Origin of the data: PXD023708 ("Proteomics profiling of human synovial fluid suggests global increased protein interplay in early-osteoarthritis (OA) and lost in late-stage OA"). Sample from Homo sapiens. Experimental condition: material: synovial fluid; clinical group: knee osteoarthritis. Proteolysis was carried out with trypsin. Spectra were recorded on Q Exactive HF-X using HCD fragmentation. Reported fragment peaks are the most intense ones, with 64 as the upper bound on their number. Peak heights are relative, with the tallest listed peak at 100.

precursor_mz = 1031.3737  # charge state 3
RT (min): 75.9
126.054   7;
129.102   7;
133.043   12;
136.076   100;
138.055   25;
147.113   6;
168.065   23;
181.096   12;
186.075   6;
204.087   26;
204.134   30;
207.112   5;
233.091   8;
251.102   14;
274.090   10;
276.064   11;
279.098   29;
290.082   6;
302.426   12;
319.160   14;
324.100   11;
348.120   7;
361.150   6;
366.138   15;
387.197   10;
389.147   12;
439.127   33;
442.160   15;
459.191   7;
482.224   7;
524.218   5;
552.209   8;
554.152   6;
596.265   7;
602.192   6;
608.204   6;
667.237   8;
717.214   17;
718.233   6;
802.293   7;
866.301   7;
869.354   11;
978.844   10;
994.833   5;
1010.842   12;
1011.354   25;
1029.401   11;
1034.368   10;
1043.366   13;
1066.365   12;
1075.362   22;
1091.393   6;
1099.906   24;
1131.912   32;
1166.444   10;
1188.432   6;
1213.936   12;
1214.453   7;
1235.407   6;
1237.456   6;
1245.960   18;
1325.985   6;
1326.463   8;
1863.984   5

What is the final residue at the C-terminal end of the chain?
Lysine (K)

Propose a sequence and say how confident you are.
* YDYC[Carbamidomethyl]DILEC[Carbamidomethyl]EEEC[Carbamidomethyl]M[Oxidation]HC[Carbamidomethyl]SGENYDGK (secure)

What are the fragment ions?
147.113 = y1, 204.134 = y2, 319.160 = y3, 482.224 = y4, 596.265 = y5, 869.354 = y8, 1029.401 = y9, 1166.444 = y10, 866.301 = y14²⁺, 1010.842 = y16²⁺, 1075.362 = y17²⁺, 1131.912 = y18²⁺, 1188.432 = y19²⁺, 1245.960 = y20²⁺, 1325.985 = y21²⁺, 279.098 = b2, 442.160 = b3, 602.192 = b4, 717.214 = b5, 129.102 = y1-H2O, 978.844 = y16-CH4SO²⁺, 1043.366 = y17-CH4SO²⁺, 1066.365 = y17-H2O²⁺, 1099.906 = y18-CH4SO²⁺, 1237.456 = y20-NH3²⁺, 1214.453 = b9-H2O, 251.102 = a2, 276.064 = C[Carbamidomethyl]D internal, 290.082 = EC[Carbamidomethyl] internal, 324.100 = YC[Carbamidomethyl] internal, 389.147 = C[Carbamidomethyl]DI internal, 439.127 = DYC[Carbamidomethyl] internal, 552.209 = YC[Carbamidomethyl]DI internal, 554.152 = DYC[Carbamidomethyl]D internal, 133.043 = immonium C(cam), 136.076 = immonium Y